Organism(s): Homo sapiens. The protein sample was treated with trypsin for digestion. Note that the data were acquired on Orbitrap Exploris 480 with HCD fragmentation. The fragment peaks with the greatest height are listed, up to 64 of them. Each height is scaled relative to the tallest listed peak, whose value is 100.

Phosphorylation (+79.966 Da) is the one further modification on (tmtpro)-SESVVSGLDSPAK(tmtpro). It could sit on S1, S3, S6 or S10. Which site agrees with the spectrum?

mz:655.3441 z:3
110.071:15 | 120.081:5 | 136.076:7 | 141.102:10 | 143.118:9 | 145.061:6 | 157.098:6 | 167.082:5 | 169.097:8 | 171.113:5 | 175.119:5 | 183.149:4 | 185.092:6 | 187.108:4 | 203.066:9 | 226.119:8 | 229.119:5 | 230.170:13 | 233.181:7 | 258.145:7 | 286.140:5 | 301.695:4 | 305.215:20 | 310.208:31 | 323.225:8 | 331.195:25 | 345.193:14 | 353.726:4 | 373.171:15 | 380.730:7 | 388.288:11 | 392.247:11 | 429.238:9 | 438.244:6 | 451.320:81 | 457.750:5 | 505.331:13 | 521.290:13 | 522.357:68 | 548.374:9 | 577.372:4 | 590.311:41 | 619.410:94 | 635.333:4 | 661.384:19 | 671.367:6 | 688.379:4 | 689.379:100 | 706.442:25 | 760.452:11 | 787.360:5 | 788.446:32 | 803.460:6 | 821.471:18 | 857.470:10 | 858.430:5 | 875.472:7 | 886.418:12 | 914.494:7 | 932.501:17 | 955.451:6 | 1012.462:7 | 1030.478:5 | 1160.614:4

It sits on S3: (tmtpro)-SES(ph)VVSGLDSPAK(tmtpro). Modification at S3 explains b1 at 392.247 and b2 at 521.290; modification at S1 does not. It is S3, and not S6, that fits b4 at 787.360 and b5 at 886.418. Compatible with y4 at 706.442, y5 at 821.471 and b5 at 886.418: S3. Not compatible: S10.

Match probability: 0.99
Matched peaks: int(PA-28) = 141.102 | int(GL-28) = 143.118 | int(SG) = 145.061 | int(SP-28) = 157.098 | int(SP-18) = 167.082 | int(PA) = 169.097 | int(GL) = 171.113 | int(SP) = 185.092 | int(VS) = 187.108 | int(DS) = 203.066 | int(LD) = 229.119 | int(SGL) = 258.145 | int(GLD) = 286.140 | y3-17^2 = 301.695 | tag ion = 305.215 | y3^2 = 310.208 | y4^2 = 353.726 | int(SGLD) = 373.171 | b1 = 392.247 | y1 = 451.320 | y2-17 = 505.331 | b2 = 521.290 | y2 = 522.357 | b3-98 = 590.311 | y3 = 619.410 | b4-98 = 689.379 | y4 = 706.442 | b4 = 787.360 | b5-98 = 788.446 | y5-18 = 803.460 | y5 = 821.471 | a5 = 858.430 | b6-98 = 875.472 | b5 = 886.418 | b7-98 = 932.501 | b6-18 = 955.451 | b7-18 = 1012.462 | b7 = 1030.478 | b9-98 = 1160.614